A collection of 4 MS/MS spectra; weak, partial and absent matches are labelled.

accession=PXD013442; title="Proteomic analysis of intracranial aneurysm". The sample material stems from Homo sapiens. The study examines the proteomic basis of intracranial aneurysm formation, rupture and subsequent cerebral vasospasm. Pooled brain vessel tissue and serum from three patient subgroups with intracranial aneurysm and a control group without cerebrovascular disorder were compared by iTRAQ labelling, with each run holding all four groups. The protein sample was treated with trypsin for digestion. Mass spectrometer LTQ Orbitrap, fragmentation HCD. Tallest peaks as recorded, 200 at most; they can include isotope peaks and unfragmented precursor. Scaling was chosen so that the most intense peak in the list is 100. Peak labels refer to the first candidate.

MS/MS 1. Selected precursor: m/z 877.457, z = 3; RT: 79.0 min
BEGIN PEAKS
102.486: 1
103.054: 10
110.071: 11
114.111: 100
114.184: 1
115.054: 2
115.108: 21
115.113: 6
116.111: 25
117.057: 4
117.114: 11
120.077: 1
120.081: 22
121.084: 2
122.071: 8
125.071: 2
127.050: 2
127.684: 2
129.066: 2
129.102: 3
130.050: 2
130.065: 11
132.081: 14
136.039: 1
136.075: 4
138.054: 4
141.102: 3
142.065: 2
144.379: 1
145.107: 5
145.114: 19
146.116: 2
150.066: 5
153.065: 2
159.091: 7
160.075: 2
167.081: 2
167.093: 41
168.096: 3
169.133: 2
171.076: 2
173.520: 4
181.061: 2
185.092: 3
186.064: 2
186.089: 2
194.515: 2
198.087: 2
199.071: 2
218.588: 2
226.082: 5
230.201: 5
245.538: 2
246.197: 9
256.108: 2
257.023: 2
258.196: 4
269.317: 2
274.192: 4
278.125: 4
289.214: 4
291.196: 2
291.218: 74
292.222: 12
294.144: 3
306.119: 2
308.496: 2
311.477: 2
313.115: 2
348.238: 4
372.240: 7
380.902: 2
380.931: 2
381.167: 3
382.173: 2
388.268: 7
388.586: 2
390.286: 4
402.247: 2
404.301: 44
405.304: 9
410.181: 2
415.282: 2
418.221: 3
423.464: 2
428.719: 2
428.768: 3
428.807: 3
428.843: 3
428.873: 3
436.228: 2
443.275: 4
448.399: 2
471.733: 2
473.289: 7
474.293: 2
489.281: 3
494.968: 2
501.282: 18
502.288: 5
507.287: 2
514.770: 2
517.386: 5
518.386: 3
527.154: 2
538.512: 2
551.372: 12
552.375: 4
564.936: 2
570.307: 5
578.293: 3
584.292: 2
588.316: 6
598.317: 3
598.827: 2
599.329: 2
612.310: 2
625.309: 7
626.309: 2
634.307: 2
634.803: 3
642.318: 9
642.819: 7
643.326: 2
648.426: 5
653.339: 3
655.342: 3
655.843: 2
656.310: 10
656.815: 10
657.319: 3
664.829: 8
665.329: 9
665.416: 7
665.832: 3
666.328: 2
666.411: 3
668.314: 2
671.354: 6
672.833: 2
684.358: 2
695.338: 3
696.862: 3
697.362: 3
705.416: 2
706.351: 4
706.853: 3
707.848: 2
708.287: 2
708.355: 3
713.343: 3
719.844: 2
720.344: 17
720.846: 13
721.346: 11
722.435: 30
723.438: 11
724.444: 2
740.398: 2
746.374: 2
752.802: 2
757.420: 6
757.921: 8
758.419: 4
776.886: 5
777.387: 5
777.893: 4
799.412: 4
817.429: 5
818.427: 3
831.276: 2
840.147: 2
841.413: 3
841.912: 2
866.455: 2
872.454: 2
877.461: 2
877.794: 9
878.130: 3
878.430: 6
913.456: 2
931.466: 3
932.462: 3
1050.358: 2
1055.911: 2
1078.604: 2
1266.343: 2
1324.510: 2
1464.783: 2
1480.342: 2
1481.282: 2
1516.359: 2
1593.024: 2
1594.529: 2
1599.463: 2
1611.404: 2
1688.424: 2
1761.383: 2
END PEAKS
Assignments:
291.218,y1
404.301,y2
551.372,y3
665.416,y4
722.435,y5
1078.604,y8
757.420,y11^2+
258.196,b1
372.240,b2
501.282,b3
588.316,b4
817.429,b6
931.466,b7
656.310,b9^2+
720.344,b10^2+
776.886,b11^2+
841.413,b12^2+
274.192,y1-NH3
705.416,y5-NH3
570.307,b4-H2O
671.354,b5-H2O
799.412,b6-H2O
913.456,b7-H2O
230.201,a1
473.289,a3
877.461,parent^3+
381.167,WH[Carbamidomethyl] internal
110.071,immonium H
120.081,immonium F
159.091,immonium W
114.111,tag reporter
115.108,tag reporter
115.113,tag reporter
116.111,tag reporter
117.114,tag reporter
121.084,immonium F isotope
292.222,y1 isotope
405.304,y2 isotope
474.293,a3 isotope
502.288,b3 isotope
552.375,y3 isotope
656.815,b9^2+ isotope
657.319,b9^2+ 2nd isotope
720.846,b10^2+ isotope
721.346,b10^2+ 2nd isotope
723.438,y5 isotope
724.444,y5 2nd isotope
757.921,y11^2+ isotope
758.419,y11^2+ 2nd isotope
777.387,b11^2+ isotope
777.893,b11^2+ 2nd isotope
818.427,b6 isotope
841.912,b12^2+ isotope
932.462,b7 isotope
Interpretation: [iTRAQ4plex]-INESTQNWH[Carbamidomethyl]QLENIGNFIK[iTRAQ4plex]
Posterior probability: 90%
Chemical formula: C111[13C]6H180N32[15N]2O35
Cleavages seen: 16 of 18
Protein match: Calponin-1 (CNN1, P51911)
Protein's organism: Homo sapiens

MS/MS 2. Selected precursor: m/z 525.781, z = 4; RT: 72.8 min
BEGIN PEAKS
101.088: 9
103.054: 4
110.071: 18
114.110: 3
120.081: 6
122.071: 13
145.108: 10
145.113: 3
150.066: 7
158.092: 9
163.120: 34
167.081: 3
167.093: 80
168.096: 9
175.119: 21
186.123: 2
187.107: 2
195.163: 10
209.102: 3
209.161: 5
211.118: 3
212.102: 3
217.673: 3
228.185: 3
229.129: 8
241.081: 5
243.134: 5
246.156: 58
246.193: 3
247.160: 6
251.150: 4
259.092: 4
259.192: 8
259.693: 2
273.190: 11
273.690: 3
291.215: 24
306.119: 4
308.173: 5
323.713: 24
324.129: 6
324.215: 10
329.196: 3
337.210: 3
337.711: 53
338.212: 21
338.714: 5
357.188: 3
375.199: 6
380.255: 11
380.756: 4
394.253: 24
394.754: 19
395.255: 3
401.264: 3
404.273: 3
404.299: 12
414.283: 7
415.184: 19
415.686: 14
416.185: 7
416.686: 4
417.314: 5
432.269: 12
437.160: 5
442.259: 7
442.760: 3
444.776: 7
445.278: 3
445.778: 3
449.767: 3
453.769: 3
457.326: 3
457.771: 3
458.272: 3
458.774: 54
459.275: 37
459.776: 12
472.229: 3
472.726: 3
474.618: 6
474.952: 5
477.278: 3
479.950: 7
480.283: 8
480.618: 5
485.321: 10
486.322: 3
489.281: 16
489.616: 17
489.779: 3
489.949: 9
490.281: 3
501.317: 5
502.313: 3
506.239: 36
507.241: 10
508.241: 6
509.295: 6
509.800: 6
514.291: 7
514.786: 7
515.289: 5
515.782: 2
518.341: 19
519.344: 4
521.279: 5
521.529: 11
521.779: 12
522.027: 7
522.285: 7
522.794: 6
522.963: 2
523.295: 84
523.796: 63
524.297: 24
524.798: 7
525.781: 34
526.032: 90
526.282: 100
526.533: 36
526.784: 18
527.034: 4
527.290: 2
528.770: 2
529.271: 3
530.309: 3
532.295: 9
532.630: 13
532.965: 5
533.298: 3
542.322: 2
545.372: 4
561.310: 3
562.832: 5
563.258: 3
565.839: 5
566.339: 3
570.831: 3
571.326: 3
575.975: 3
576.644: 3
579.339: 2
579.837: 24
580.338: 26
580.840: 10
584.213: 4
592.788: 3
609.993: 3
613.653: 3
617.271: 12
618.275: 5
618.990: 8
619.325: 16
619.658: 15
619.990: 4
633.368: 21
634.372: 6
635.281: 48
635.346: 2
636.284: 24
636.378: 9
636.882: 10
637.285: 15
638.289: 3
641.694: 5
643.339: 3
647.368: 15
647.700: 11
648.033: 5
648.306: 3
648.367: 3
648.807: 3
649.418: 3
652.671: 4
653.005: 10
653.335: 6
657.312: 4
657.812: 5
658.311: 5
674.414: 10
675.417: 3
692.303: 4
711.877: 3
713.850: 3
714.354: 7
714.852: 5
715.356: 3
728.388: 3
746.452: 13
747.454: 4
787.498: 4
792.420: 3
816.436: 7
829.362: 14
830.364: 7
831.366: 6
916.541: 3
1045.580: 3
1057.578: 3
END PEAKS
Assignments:
175.119,y1
246.156,y2
375.199,y3
506.239,y4
635.281,y5
829.362,y6
415.184,y6^2+
592.788,y9^2+
657.312,y10^2+
713.850,y11^2+
417.314,b1
209.161,b1^2+
545.372,b2
273.190,b2^2+
674.414,b3
337.711,b3^2+
787.498,b4
394.253,b4^2+
916.541,b5
458.774,b5^2+
1045.580,b6
523.295,b6^2+
579.837,b7^2+
636.378,b8^2+
489.281,b9^3+
532.295,b10^3+
575.975,b11^3+
618.990,b12^3+
158.092,y1-NH3
229.129,y2-NH3
357.188,y3-H2O
617.271,y5-H2O
648.306,y10-H2O^2+
329.196,b3-NH3^2+
449.767,b5-H2O^2+
514.291,b6-H2O^2+
514.786,b6-NH3^2+
570.831,b7-H2O^2+
571.326,b7-NH3^2+
521.279,parent-H2O^4+
521.529,parent-NH3^4+
525.781,parent^4+
241.081,EE-H2O internal
243.134,EL internal
259.092,EE internal
306.119,H[Carbamidomethyl]E-H2O internal
308.173,LH[Carbamidomethyl] internal
324.129,H[Carbamidomethyl]E internal
584.213,H[Carbamidomethyl]EME internal
110.071,immonium H
145.108,tag ion
114.110,tag reporter
247.160,y2 isotope
273.690,b2^2+ isotope
338.212,b3^2+ isotope
338.714,b3^2+ 2nd isotope
394.754,b4^2+ isotope
395.255,b4^2+ 2nd isotope
415.686,y6^2+ isotope
416.185,y6^2+ 2nd isotope
416.686,y6^2+ 3rd isotope
459.275,b5^2+ isotope
459.776,b5^2+ 2nd isotope
489.616,b9^3+ isotope
489.949,b9^3+ 2nd isotope
490.281,b9^3+ 3rd isotope
507.241,y4 isotope
508.241,y4 2nd isotope
515.289,b6-NH3^2+ isotope
521.779,parent-NH3^4+ isotope
522.027,parent-NH3^4+ 2nd isotope
523.796,b6^2+ isotope
524.297,b6^2+ 2nd isotope
524.798,b6^2+ 3rd isotope
532.630,b10^3+ isotope
532.965,b10^3+ 2nd isotope
533.298,b10^3+ 3rd isotope
580.338,b7^2+ isotope
580.840,b7^2+ 2nd isotope
618.275,y5-H2O isotope
619.325,b12^3+ isotope
619.658,b12^3+ 2nd isotope
619.990,b12^3+ 3rd isotope
636.284,y5 isotope
636.882,b8^2+ isotope
637.285,y5 2nd isotope
638.289,y5 3rd isotope
648.807,y10-H2O^2+ isotope
657.812,y10^2+ isotope
658.311,y10^2+ 2nd isotope
675.417,b3 isotope
830.364,y6 isotope
831.366,y6 2nd isotope
Interpretation: [iTRAQ4plex]-K[iTRAQ4plex]QELEEILH[Carbamidomethyl]EMEAR
Posterior probability: 75%

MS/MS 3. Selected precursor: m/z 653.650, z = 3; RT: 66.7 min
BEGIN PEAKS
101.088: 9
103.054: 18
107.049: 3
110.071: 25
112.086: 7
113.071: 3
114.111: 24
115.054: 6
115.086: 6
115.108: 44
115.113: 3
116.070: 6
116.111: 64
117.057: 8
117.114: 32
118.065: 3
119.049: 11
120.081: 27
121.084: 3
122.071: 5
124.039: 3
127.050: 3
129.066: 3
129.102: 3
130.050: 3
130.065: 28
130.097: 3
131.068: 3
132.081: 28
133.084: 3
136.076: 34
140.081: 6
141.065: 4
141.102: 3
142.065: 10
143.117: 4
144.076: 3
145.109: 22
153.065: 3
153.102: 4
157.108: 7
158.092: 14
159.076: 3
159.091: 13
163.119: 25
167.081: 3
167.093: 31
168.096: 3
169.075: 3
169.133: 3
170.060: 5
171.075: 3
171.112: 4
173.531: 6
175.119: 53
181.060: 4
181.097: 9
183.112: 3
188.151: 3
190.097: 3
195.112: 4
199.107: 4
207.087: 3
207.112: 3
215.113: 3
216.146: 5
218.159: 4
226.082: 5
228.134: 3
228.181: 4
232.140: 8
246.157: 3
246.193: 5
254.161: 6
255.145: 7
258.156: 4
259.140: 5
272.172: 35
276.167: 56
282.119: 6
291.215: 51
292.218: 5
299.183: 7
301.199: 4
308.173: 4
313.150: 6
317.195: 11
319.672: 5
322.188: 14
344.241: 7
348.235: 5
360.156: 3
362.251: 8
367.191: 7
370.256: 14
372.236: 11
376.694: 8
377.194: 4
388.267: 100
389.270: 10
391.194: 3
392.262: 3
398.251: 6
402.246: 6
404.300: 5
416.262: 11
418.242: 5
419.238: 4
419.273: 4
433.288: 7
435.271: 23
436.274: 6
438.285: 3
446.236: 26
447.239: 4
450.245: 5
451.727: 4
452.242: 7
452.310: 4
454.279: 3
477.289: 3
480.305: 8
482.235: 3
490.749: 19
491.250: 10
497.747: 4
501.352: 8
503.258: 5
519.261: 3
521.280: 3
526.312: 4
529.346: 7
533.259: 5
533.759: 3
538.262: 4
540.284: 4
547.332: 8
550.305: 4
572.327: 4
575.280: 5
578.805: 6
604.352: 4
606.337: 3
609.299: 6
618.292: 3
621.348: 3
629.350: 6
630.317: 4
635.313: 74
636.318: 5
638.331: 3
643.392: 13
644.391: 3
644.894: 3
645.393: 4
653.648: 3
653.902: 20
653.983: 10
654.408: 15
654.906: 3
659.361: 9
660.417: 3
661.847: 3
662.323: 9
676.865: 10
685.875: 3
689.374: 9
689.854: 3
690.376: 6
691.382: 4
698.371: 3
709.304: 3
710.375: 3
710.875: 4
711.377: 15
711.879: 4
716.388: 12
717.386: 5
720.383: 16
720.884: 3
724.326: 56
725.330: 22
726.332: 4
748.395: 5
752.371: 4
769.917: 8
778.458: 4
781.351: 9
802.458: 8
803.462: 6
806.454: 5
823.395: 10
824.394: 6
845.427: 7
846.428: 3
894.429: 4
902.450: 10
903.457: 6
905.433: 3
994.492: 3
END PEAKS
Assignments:
175.119,y1
322.188,y2
435.271,y3
629.350,y4
716.388,y5
845.427,y6
902.450,y7
451.727,y7^2+
533.259,y8^2+
246.157,b1
317.195,b2
446.236,b3
609.299,b4
724.326,b5
823.395,b6
894.429,b7
157.108,y1-H2O
158.092,y1-NH3
698.371,y5-H2O
299.183,b2-H2O
218.159,a1
418.242,a3
653.648,parent^3+
391.194,VAYG internal
110.071,immonium H
112.086,immonium R-NH3
120.081,immonium F
136.076,immonium Y
145.109,tag ion
114.111,tag reporter
115.108,tag reporter
115.113,tag reporter
116.111,tag reporter
117.114,tag reporter
121.084,immonium F isotope
436.274,y3 isotope
447.239,b3 isotope
533.759,y8^2+ isotope
717.386,y5 isotope
725.330,b5 isotope
726.332,b5 2nd isotope
824.394,b6 isotope
846.428,y6 isotope
903.457,y7 isotope
Interpretation: [iTRAQ4plex]-TAEYDVAYGESH[Carbamidomethyl]LFR
Posterior probability: 65%
Other possibilities: [iTRAQ4plex]-TAEYDVAYGE[Carbamidomethyl]SHLFR (confidence 5%)
The fragments leave the site open.

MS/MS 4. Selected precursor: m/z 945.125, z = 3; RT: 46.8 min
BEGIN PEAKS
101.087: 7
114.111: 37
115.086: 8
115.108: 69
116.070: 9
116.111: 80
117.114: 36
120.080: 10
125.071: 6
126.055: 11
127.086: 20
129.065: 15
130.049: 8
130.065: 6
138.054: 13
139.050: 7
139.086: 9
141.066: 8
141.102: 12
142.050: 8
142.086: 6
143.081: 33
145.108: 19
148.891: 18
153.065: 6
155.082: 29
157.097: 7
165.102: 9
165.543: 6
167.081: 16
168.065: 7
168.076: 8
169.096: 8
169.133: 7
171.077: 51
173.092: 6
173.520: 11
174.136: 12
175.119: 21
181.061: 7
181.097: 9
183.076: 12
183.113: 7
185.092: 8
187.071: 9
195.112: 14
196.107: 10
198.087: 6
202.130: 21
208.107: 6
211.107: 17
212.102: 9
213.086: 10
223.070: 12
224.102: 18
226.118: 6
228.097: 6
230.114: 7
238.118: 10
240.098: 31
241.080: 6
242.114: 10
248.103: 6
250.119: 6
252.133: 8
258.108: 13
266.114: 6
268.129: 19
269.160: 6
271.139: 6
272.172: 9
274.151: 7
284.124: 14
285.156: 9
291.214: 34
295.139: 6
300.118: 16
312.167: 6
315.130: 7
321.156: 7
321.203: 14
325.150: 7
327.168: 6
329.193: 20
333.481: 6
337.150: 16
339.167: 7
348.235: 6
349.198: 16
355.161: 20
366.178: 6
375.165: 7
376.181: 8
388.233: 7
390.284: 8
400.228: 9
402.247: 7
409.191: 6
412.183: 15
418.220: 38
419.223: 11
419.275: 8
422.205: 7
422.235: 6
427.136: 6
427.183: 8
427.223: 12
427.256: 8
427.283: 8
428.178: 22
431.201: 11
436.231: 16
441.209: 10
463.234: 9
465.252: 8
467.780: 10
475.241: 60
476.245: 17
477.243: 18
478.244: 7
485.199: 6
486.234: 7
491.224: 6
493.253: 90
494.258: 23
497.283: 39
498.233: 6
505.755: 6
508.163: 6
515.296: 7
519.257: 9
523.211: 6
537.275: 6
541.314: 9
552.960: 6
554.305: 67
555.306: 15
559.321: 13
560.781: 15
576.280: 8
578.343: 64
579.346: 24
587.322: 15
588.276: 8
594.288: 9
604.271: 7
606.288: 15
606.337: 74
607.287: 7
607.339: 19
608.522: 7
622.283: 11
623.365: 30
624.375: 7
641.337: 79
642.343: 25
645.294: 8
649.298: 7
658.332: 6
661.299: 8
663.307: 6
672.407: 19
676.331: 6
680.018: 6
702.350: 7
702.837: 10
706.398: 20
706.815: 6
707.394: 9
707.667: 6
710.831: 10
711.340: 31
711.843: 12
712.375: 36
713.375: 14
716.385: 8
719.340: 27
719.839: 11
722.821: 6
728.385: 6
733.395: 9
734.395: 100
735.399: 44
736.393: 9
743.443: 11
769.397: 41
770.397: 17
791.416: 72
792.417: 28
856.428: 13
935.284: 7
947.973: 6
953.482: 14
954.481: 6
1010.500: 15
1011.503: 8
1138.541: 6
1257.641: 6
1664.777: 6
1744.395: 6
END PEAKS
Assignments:
175.119,y1
272.172,y2
329.193,y3
165.102,y3^2+
400.228,y4
497.283,y5
554.305,y6
641.337,y7
712.375,y8
769.397,y9
856.428,y10
953.482,y11
477.243,y11^2+
1010.500,y12
505.755,y12^2+
719.340,y16^2+
202.130,b1
349.198,b2
436.231,b3
493.253,b4
606.337,b5
734.395,b6
791.416,b7
312.167,y3-NH3
537.275,y6-NH3
560.781,y13-H2O^2+
710.831,y16-NH3^2+
418.220,b3-H2O
475.241,b4-H2O
716.385,b6-H2O
174.136,a1
321.203,a2
578.343,a5
706.398,a6
127.086,GP-CO internal
129.065,GA internal
141.102,PA-CO internal
143.081,P[Oxidation]G-CO internal
155.082,GP internal
157.097,PS-CO internal
167.081,PS-H2O internal
169.096,PA internal
171.077,P[Oxidation]G internal
183.113,PP[Oxidation]-CO internal
185.092,PS internal
187.071,GE internal
195.112,PP internal
211.107,PP[Oxidation] internal
224.102,PGS-H2O internal
226.118,GPA internal
230.114,EQ-CO internal
240.098,EQ-H2O internal
242.114,PGS internal
252.133,GPP internal
258.108,EQ internal
268.129,GPP[Oxidation] internal
300.118,P[Oxidation]GE internal
315.130,GEQ internal
325.150,GPP[Oxidation]G internal
339.167,PPGS internal
355.161,PGSP[Oxidation] internal
412.183,EQGP internal
422.205,P[Oxidation]GPPG internal
428.178,P[Oxidation]GEQ internal
485.199,P[Oxidation]GEQG internal
519.257,PP[Oxidation]GPPG internal
120.080,immonium F
145.108,tag ion
114.111,tag reporter
115.108,tag reporter
116.111,tag reporter
117.114,tag reporter
419.223,b3-H2O isotope
476.245,b4-H2O isotope
494.258,b4 isotope
555.306,y6 isotope
579.346,a5 isotope
607.339,b5 isotope
642.343,y7 isotope
713.375,y8 isotope
719.839,y16^2+ isotope
735.399,b6 isotope
770.397,y9 isotope
792.417,b7 isotope
954.481,y11 isotope
1011.503,y12 isotope
Interpretation: [iTRAQ4plex]-GFSGLQGPP[Oxidation]GPPGSP[Oxidation]GEQGPSGASGPAGPR
Posterior probability: 25%
Other possibilities: [iTRAQ4plex]-GFSGLQGPP[Oxidation]GPP[Oxidation]GSPGEQGPSGASGPAGPR (confidence 20%); [iTRAQ4plex]-GFSGLQGPPGPP[Oxidation]GSP[Oxidation]GEQGPSGASGPAGPR (confidence 20%)
The fragments leave the site open.